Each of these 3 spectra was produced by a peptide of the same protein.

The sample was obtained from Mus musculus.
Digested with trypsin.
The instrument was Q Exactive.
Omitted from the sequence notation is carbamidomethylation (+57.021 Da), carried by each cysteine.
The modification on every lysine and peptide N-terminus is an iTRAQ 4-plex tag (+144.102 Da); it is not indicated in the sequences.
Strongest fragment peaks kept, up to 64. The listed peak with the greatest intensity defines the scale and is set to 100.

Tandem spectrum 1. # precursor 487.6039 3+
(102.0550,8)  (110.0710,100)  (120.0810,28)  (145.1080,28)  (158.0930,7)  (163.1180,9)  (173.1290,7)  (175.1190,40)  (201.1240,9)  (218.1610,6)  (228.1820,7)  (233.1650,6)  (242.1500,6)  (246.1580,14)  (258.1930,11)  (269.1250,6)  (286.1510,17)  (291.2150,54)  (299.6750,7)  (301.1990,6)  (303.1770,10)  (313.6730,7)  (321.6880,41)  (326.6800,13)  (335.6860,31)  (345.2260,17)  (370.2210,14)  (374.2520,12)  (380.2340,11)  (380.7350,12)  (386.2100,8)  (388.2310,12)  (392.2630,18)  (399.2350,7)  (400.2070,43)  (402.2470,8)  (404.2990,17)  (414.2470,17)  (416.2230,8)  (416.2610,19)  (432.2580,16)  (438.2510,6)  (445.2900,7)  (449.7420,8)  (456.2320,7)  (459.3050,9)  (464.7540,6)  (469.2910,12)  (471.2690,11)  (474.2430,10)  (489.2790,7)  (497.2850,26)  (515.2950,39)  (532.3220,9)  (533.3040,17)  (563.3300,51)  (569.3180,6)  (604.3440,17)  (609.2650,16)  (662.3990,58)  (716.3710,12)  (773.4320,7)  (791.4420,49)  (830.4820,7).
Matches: {"TVSTHEVFLQR": 0.99}
Identified fragments: 102.0550 = E immonium; 110.0710 = H immonium; 120.0810 = F immonium; 145.1080 = whole tag; 158.0930 = y1-NH3; 175.1190 = y1; 218.1610 = a1; 242.1500 = LQ internal; 246.1580 = b1; 286.1510 = y2-NH3; 303.1770 = y2; 326.6800 = b5-H2O 2+; 335.6860 = b5 2+; 345.2260 = b2; 399.2350 = y3-NH3; 400.2070 = b6 2+; 414.2470 = b3-H2O; 416.2610 = y3; 432.2580 = b3; 449.7420 = b7 2+; 464.7540 = y7 2+; 515.2950 = b4-H2O; 533.3040 = b4; 563.3300 = y4; 662.3990 = y5; 773.4320 = y6-H2O; 791.4420 = y6

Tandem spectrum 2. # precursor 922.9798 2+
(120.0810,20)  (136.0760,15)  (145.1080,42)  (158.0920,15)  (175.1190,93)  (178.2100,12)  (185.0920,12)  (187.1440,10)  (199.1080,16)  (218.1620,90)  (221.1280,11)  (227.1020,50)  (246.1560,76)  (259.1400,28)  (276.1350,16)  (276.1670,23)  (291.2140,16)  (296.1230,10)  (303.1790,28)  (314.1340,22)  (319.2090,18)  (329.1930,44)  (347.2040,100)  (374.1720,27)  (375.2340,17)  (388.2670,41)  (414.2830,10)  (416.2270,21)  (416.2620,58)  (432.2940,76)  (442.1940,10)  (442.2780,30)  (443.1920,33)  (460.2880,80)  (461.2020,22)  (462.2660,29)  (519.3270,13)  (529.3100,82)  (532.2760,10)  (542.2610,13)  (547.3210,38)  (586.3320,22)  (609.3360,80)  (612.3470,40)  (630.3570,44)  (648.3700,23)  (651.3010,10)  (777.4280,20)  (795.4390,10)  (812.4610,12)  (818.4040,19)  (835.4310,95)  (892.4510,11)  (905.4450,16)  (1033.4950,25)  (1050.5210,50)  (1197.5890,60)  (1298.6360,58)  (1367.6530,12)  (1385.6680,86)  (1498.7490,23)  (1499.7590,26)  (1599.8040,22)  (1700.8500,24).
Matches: {"TTLSTFQSPEFSVTR": 0.99}
Identified fragments: 120.0810 = F immonium; 145.1080 = whole tag; 158.0920 = y1-NH3; 175.1190 = y1; 185.0920 = SP internal; 199.1080 = PE-CO internal; 218.1620 = a1; 227.1020 = PE internal; 246.1560 = b1; 259.1400 = y2-NH3; 276.1350 = FQ internal; 276.1670 = y2; 296.1230 = SPE-H2O internal; 314.1340 = SPE internal; 319.2090 = a2; 329.1930 = b2-H2O; 347.2040 = b2; 374.1720 = PEF internal; 375.2340 = y3; 432.2940 = a3; 442.1940 = QSPE internal; 442.2780 = b3-H2O; 460.2880 = b3; 461.2020 = SPEF internal; 462.2660 = y4; 519.3270 = a4; 529.3100 = b4-H2O; 547.3210 = b4; 609.3360 = y5; 630.3570 = b5-H2O; 648.3700 = b5; 777.4280 = b6-H2O; 795.4390 = b6; 818.4040 = y7-NH3; 835.4310 = y7; 1033.4950 = y9-NH3; 1050.5210 = y9; 1197.5890 = y10; 1298.6360 = y11; 1367.6530 = y12-H2O; 1385.6680 = y12; 1498.7490 = y13; 1499.7590 = y13 M+1; 1599.8040 = y14

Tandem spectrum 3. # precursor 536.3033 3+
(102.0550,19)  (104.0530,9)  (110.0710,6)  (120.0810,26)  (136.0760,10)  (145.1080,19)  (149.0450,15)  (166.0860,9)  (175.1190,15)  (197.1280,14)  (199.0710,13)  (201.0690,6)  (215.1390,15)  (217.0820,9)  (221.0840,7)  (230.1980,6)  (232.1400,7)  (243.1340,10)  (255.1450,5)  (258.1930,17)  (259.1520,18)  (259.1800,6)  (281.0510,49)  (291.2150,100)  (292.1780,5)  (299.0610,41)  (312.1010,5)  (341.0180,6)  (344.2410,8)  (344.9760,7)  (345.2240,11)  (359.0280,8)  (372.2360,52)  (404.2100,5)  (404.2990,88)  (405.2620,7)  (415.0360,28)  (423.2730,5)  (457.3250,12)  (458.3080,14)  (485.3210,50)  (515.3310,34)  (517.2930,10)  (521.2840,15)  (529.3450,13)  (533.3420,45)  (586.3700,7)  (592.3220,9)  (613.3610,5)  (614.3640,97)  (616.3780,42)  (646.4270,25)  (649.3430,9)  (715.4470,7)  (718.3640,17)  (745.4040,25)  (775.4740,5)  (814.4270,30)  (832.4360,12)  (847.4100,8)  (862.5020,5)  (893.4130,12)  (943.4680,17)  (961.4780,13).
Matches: {"NLIEMSELEIK": 0.99}
Identified fragments: 102.0550 = E immonium; 104.0530 = M immonium; 145.1080 = whole tag; 199.0710 = SE-H2O internal; 215.1390 = IE-CO internal; 217.0820 = SE internal; 243.1340 = IE internal; 259.1520 = b1; 291.2150 = y1; 344.2410 = a2; 372.2360 = b2; 404.2990 = y2; 457.3250 = a3; 485.3210 = b3; 515.3310 = y3-H2O; 533.3420 = y3; 586.3700 = a4; 614.3640 = b4; 646.4270 = y4; 745.4040 = b5; 775.4740 = y5; 814.4270 = b6-H2O; 832.4360 = b6; 862.5020 = y6; 943.4680 = b7-H2O; 961.4780 = b7

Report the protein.
Sorting nexin-5 (Snx5, Q9D8U8).

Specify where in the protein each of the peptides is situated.
TTLSTFQSPEFSVTR (53-67), TVSTHEVFLQR (139-149), NLIEMSELEIK (375-385).

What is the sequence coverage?
Coverage = 37/404 residues = 9%.